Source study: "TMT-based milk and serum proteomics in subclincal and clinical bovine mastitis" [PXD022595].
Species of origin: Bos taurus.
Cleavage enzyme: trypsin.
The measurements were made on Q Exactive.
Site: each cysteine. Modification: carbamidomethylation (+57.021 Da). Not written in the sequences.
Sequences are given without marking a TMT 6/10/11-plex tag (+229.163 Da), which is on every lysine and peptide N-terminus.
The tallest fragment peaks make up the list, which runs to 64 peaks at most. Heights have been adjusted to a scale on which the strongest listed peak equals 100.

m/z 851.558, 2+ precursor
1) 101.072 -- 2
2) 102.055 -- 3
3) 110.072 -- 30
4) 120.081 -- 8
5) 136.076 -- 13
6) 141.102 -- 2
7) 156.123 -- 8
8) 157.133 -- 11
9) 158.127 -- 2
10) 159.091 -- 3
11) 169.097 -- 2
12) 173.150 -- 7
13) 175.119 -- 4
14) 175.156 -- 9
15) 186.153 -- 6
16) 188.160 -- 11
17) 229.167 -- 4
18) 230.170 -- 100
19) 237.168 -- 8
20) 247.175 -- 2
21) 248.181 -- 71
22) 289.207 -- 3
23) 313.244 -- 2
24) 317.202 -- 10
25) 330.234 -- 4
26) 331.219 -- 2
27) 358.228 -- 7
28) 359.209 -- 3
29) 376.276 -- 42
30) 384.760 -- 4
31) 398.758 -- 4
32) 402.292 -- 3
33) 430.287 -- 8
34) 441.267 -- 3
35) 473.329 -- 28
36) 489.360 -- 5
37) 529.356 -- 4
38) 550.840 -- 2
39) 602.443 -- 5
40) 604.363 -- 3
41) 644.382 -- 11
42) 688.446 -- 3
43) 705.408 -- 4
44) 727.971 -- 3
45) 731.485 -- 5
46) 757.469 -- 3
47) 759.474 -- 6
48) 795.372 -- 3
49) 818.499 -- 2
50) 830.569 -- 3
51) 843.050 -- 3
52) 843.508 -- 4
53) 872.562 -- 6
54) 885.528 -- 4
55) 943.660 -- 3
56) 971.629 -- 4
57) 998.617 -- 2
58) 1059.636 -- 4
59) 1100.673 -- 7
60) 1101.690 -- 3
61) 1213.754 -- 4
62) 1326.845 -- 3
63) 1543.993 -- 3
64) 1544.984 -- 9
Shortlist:
1) VDAKVEIIK | 99%
Modifications: only the fixed ones
Bonds covered: 5 of 8
From protein: Protein piccolo (PCLO, F1N415)
Measured neutral mass: 1701.101 Da
Fragment ions: 102.055 [imm(E)], 230.170 [cleaved tag], 376.276 [y1], 489.360 [y2], 550.840 [b6(2+)], 602.443 [y3], 731.485 [y4], 843.050 [p-17(2+)], 872.562 [b4], 971.629 [b5], 1100.673 [b6], 1213.754 [b7], 1326.845 [b8]